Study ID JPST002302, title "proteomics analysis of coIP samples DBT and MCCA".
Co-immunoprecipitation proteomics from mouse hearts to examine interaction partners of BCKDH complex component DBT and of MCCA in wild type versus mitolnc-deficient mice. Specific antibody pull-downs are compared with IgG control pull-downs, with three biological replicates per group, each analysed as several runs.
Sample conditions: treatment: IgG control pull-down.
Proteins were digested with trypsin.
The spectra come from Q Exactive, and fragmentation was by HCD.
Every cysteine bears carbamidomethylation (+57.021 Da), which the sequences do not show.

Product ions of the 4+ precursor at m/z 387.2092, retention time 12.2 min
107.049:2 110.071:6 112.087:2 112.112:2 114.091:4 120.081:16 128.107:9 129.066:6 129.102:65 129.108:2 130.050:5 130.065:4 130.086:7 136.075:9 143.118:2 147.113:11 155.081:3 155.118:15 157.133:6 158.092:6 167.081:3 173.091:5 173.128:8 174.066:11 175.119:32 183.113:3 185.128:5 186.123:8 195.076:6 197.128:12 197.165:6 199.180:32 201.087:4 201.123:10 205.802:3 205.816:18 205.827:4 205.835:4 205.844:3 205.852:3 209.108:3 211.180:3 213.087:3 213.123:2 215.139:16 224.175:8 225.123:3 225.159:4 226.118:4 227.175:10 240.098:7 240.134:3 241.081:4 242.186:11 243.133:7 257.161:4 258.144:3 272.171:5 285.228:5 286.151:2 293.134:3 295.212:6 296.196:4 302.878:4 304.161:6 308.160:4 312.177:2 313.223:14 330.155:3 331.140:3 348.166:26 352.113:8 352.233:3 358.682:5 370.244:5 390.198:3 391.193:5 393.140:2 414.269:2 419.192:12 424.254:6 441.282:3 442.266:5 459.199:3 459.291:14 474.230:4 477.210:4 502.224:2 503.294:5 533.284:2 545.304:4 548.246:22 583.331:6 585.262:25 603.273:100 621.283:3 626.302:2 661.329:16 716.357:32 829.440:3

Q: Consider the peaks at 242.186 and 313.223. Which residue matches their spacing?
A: The peaks are 71.037 apart, matching alanine (A) with residue mass 71.037.

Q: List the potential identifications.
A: KLAEQELIETSER (99%)

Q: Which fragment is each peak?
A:
- y5-H2O, 603.273
- y6-H2O, 716.357
- y1, 175.119
- b3, 313.223
- b2, 242.186
- b2-H2O, 224.175
- y2, 304.161
- b3-H2O, 295.212
- b4-H2O, 424.254
- y1-NH3, 158.092
- y6-H2O++, 358.682
- a3, 285.228
- b4, 442.266
- y3, 391.193
- y4-H2O, 474.230
- b3-NH3, 296.196
- b2-NH3, 225.159
- y5, 621.283
- y7-H2O, 829.440
- a4, 414.269
- immonium R-NH3, 112.087
- b4-NH3++, 213.123
- y2-H2O, 286.151

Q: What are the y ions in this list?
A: y1, y2, y3 and y5.

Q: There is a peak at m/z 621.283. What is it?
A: m/z 621.283: y5, the last 5 residues (ETSER), charge 1+.

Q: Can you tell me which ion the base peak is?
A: The ion observed at m/z 603.273 is y5-H2O. It represents the last 5 residues (ETSER), charge 1+ after loss of water.

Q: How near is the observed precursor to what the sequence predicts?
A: Against the calculated m/z of 387.2084, the error is +2.0 ppm.